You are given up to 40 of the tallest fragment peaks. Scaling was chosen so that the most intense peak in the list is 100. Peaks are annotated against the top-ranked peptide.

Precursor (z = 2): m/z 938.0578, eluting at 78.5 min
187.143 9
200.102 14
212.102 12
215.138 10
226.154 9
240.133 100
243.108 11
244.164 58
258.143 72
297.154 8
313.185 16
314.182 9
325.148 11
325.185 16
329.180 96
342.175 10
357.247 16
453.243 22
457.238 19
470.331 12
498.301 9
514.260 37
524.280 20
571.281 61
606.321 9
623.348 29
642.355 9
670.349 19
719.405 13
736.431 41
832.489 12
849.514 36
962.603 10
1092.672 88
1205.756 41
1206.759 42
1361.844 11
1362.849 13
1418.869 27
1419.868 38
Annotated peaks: y2 (244.164); y3 (357.247); y4 (470.331); y10 (1092.672); y11 (1205.756); y13 (1361.844); y14 (1418.869); b2 (258.143); b3 (329.180); b4 (457.238); b5 (514.260); b6 (571.281); b7 (670.349); y2-H2O (226.154); b2-H2O (240.133); a7 (642.355); int(AQ) (200.102); int(PN) (212.102); int(QGG) (243.108); int(IAQ) (313.185); int(LPN) (325.185); int(QGGV) (342.175); int(PNIQ) (453.243); int(PNIQA) (524.280); int(PNIQAV) (623.348); y11 isotope (1206.759); y13 isotope (1362.849); y14 isotope (1419.868)
Likeliest peptide: (carb)-TIAQGGVLPNIQAVLLPK
ID confidence: 0.99
Molecular formula: C85H147N23O24 | Monoisotopic mass: 1874.0989 Da | Intensity explained: 84%

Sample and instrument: The sample was taken from Homo sapiens. Dissociation method: HCD.